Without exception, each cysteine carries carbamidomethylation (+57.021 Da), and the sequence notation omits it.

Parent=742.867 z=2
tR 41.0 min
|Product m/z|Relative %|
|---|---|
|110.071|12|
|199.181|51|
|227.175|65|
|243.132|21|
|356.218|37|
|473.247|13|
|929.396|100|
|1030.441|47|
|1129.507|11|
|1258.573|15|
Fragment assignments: 929.396 y9, 227.175 b2, 199.181 a2, 1030.441 y10, 356.218 b3, 243.132 LE internal, 473.247 y5, 1129.507 y11
Suggested sequence: ILEVTPDEDGSPGR, good
Elemental formula: C62H101N17O25; Monoisotopic mass: 1483.7155 Da; Share of listed intensity explained: 93%; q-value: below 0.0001

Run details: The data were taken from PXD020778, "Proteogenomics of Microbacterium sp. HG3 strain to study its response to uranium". This one is from Microbacterium sp. Recorded for this sample: strain: HG3. Enzyme used for proteolysis: trypsin. Instrument used: Q Exactive HF.